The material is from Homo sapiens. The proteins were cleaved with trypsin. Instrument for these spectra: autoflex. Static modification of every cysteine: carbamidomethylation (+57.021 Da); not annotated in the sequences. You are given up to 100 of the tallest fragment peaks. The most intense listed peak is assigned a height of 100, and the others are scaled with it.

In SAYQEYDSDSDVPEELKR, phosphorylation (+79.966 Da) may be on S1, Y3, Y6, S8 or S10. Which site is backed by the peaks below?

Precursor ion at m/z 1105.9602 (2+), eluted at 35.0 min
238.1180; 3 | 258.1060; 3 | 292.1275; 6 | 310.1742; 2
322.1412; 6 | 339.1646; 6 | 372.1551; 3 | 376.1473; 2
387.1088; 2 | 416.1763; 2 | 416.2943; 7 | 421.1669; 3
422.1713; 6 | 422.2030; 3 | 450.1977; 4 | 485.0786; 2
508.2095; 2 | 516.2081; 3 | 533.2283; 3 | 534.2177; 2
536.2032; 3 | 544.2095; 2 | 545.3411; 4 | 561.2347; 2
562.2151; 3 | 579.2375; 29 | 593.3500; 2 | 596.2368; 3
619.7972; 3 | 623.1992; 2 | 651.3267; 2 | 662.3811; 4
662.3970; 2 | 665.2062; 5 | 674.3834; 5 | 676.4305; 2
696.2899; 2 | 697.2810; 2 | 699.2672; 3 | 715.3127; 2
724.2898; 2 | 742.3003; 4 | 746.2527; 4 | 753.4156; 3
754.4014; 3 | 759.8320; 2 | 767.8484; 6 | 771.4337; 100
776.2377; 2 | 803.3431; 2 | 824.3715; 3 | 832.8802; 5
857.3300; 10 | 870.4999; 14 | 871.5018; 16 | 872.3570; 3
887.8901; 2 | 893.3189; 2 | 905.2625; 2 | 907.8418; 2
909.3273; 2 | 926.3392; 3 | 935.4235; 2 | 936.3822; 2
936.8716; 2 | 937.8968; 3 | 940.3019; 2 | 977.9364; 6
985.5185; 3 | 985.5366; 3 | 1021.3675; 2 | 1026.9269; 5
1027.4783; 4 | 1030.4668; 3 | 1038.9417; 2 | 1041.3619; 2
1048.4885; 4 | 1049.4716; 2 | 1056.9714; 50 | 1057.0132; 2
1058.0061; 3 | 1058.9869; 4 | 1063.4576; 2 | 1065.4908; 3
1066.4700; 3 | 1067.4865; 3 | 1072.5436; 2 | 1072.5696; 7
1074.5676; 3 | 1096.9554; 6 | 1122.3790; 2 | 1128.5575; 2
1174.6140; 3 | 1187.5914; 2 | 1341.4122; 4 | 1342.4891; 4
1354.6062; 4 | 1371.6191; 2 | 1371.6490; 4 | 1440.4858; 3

The location is S8: SAYQEYDS(ph)DSDVPEELKR. A fit to b6 at 742.3003, b7 at 857.3300 and y11 at 1354.6062 is obtained with S8 and not with Y6. Localization to S8 is in line with y9 at 1072.5696 and y10 at 1187.5914; localization to S10 is not. For b3 at 322.1412, b5 at 579.2375 and b7 at 857.3300, S8 gives a match and placement on Y3 gives none.

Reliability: confident
Marked peaks:
771.4337 y6
1056.9714 prec-H3PO4++
579.2375 b5
871.5018 y7 isotope
870.4999 y7
857.3300 b7
416.2943 y3
1072.5696 y9
977.9364 y16-H3PO4++
322.1412 b3
767.8484 y13-H3PO4++
292.1275 int(YQ)
1096.9554 prec-H2O++
674.3834 y5
1026.9269 y16++
742.3003 b6
1354.6062 y11
1371.6490 y12-H3PO4
1341.4122 b11
1342.4891 b12-H3PO4
545.3411 y4
450.1977 b4
422.2030 a4
754.4014 y6-NH3
926.3392 b8-H3PO4
872.3570 y14-H2O++
753.4156 y6-H2O
1440.4858 b12
985.5366 y8
562.2151 b5-NH3
936.3822 y15-H2O++
1187.5914 y10
936.8716 y15-NH3++
1041.3619 b9-H3PO4
724.2898 b6-H2O
561.2347 b5-H2O